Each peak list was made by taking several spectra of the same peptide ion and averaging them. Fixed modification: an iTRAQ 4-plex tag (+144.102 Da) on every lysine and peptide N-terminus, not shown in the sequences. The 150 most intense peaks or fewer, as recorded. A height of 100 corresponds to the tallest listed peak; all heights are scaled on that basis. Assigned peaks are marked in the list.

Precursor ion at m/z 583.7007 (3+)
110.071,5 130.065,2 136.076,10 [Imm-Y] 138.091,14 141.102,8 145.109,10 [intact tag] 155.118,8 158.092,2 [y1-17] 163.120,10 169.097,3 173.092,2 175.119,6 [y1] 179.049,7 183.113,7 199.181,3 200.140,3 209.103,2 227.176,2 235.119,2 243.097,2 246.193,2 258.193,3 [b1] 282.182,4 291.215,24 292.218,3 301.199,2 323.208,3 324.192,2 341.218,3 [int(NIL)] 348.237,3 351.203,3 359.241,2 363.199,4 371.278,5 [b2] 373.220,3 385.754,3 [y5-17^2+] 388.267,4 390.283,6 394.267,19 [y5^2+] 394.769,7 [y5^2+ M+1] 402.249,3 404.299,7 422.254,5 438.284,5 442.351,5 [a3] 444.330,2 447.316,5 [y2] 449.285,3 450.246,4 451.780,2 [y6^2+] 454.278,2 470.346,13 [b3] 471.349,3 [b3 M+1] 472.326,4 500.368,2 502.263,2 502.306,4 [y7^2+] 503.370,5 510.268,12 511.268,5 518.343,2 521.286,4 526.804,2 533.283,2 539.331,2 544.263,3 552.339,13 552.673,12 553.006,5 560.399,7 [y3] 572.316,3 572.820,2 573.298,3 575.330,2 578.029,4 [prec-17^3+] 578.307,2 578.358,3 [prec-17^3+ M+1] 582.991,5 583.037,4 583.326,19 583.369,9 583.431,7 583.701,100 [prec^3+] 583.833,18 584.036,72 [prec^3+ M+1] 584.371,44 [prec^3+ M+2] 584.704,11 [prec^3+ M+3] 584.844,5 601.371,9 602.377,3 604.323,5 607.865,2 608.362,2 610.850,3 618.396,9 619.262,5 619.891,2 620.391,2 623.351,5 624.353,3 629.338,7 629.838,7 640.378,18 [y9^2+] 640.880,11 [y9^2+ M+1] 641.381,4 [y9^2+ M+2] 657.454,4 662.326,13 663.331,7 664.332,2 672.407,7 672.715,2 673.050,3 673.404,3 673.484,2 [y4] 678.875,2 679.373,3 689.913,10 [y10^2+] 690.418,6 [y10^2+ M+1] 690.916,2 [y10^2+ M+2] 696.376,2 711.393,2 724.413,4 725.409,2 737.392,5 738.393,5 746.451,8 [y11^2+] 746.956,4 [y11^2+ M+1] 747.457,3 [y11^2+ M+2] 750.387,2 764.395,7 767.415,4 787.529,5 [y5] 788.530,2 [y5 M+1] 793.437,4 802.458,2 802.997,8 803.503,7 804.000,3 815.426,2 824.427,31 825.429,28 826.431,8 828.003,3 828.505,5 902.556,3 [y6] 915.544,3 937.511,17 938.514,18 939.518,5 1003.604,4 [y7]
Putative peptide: LLVIYTDNILKR
Confidence in the match: 99%
Other possibilities: none found
Formula: C76[13C]6H141N19[15N]2O20
Explained intensity: 41%
Bonds covered: 10 of 11

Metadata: Species of origin: Plasmodium falciparum. Fragmentation type: HCD.